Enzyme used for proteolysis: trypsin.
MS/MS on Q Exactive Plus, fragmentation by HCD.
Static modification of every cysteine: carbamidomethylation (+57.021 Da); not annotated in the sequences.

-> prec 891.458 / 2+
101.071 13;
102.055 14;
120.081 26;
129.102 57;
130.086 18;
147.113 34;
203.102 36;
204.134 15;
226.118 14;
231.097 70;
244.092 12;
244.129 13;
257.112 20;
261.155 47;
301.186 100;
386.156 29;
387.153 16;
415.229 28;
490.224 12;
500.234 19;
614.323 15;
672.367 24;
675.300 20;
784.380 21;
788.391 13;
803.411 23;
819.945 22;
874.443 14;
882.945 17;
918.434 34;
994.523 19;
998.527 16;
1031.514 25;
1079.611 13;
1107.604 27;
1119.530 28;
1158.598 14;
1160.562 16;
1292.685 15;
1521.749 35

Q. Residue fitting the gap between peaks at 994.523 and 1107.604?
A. Peak-to-peak difference 113.081; matches leucine or isoleucine (L/I), residue mass 113.084.

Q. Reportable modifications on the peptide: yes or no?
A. Yes, list formylation on the N-terminus.

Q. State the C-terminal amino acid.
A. Lysine [K].

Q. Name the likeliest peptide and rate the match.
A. [Formyl]-DLEIERPILGQNDNK
Match probability: 85%
Not ruled out: other (15%)

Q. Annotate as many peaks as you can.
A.
101.071,immonium Q
102.055,immonium E
129.102,y1-18
130.086,y1-17
147.113,y1
244.129,y2-17
257.112,b2
261.155,y2
386.156,b3
490.224,y4
675.300,y6
784.380,b6
788.391,y7
819.945,y14^2+
882.945,precursor-17^2+
994.523,b8
998.527,y9
1079.611,a9
1107.604,b9
1292.685,b11
1521.749,b13

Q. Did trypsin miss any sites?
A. It has none.